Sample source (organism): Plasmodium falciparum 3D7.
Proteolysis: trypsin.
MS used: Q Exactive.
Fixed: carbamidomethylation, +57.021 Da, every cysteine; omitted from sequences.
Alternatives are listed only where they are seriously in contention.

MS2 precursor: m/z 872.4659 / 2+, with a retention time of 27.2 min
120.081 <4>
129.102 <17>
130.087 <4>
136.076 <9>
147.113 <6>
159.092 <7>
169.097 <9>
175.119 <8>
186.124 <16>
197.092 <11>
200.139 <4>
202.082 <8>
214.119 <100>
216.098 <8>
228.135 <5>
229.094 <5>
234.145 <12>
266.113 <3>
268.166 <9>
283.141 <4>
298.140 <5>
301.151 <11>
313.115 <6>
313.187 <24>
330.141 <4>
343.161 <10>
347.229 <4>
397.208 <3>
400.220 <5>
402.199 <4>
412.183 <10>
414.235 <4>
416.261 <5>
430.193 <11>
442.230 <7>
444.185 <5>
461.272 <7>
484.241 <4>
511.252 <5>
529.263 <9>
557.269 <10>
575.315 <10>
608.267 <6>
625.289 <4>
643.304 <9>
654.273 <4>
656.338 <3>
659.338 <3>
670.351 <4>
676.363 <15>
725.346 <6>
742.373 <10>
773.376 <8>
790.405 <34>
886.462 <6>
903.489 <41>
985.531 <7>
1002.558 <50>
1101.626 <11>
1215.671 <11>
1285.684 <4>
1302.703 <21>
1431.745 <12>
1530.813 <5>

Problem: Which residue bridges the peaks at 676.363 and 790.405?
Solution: The peaks are 114.042 apart, matching asparagine (N) with residue mass 114.043.

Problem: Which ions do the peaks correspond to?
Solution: {"147.113": "y1", "234.145": "y2", "347.229": "y3", "461.272": "y4", "575.315": "y5", "676.363": "y6", "790.405": "y7", "903.489": "y8", "1002.558": "y9", "1101.626": "y10", "1215.671": "y11", "1302.703": "y12", "1431.745": "y13", "1530.813": "y14", "214.119": "b2", "313.187": "b3", "442.230": "b4", "529.263": "b5", "643.304": "b6", "742.373": "b7", "129.102": "y1-H2O", "130.087": "y1-NH3", "659.338": "y6-NH3", "773.376": "y7-NH3", "886.462": "y8-NH3", "985.531": "y9-NH3", "1285.684": "y12-NH3", "197.092": "b2-NH3", "511.252": "b5-H2O", "625.289": "b6-H2O", "725.346": "b7-NH3", "186.124": "a2", "414.235": "a4", "200.139": "int IN-CO", "202.082": "int SN", "216.098": "int NT", "228.135": "int IN", "229.094": "int NN", "283.141": "int SNV-H2O", "301.151": "int SNV", "330.141": "int NTN", "343.161": "int NVE", "400.220": "int SNVV", "430.193": "int NVES", "444.185": "int NTNN"}

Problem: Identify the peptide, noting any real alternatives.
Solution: VNVESNVVINTNNLSK
Match confidence: 0.99

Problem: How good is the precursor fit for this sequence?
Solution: The error is +0.6 ppm relative to the theoretical m/z of 872.4654.

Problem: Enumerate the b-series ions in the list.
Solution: b2, b3, b4, b5, b6 and b7.